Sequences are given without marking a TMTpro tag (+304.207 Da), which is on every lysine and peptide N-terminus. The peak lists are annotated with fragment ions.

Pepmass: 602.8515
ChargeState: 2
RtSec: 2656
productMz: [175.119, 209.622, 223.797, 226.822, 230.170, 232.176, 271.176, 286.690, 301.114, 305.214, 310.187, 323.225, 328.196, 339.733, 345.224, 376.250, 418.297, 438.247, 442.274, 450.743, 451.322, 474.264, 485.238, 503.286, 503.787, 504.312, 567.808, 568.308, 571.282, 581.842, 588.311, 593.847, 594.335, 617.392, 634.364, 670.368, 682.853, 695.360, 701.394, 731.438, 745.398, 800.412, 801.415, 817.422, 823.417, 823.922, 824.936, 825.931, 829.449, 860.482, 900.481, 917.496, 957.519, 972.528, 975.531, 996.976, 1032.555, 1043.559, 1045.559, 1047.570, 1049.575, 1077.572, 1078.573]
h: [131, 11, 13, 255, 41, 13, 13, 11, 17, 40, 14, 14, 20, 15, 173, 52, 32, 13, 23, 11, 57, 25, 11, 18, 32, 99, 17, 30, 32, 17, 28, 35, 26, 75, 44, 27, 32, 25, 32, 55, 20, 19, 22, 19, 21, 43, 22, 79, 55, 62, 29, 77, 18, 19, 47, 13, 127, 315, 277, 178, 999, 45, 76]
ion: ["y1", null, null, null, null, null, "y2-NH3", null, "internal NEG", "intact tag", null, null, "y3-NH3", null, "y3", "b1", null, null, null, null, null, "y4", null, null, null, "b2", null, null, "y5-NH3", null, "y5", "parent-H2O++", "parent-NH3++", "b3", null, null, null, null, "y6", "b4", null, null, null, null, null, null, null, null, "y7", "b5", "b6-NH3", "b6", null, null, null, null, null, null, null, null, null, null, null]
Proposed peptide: AQLNEGLR
Match confidence: almost certain
Modified residues: only the fixed ones
Chemical formula: C45[13C]7H90N14[15N]2O16
Calculated monoisotopic mass: 1203.6896 Da
Precursor error: -1.0 ppm
Observed mass: 1203.688 Da

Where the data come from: Digested with trypsin. Tandem mass spectra were obtained on Orbitrap Fusion Lumos.